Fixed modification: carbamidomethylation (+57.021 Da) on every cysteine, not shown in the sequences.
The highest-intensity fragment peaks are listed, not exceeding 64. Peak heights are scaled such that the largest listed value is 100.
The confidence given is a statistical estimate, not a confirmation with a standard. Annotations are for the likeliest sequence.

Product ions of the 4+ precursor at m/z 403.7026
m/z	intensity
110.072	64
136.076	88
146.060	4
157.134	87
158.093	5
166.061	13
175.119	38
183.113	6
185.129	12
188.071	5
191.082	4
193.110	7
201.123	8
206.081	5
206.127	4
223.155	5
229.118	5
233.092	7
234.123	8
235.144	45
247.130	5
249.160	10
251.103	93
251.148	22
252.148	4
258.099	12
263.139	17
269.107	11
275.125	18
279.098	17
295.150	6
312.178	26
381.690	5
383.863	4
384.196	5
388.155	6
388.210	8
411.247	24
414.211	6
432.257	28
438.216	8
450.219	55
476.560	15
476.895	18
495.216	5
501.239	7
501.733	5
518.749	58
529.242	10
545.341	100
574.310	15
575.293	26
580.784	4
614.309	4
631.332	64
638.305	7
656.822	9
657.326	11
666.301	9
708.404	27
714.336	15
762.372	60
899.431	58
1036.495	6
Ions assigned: 110.072: Imm-H, 136.076: Imm-Y, 157.134: a2, 158.093: y1-NH3, 175.119: y1, 185.129: b2, 201.123: int(LD-CO), 206.127: y3²⁺, 223.155: int(IH-CO), 229.118: int(LD), 235.144: int(YV-CO), 247.130: int(HH-CO), 251.103: int(DY-CO), 251.148: int(IH), 263.139: int(YV), 269.107: int(HM), 275.125: int(HH), 279.098: int(DY), 295.150: y2-NH3, 312.178: y2, 381.690: y6²⁺, 383.863: y9³⁺, 384.196: y9³⁺ iso1, 388.210: int(IHH), 411.247: y3, 414.211: int(YIH), 438.216: y10³⁺, 450.219: y7²⁺, 476.560: y11³⁺, 476.895: y11³⁺ iso1, 518.749: y8²⁺, 529.242: int(DYIH), 574.310: y4, 575.293: y9²⁺, 614.309: y5-NH3, 631.332: y5, 656.822: y10²⁺, 657.326: y10²⁺ iso1, 714.336: y11²⁺, 762.372: y6, 899.431: y7, 1036.495: y8
Leading candidate: ALDYIHHMGYVHR - almost certain, 99%
Modifications: none
Formula: C73H106N22O18S
Calculated monoisotopic mass: 1610.7776 Da
Matched intensity: 79%
Cleavages seen: 11 of 12
Order not fixed by the main ion series: A1-L2

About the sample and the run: Sample origin: Homo sapiens. The protein sample was treated with trypsin for digestion. Acquired with HCD fragmentation.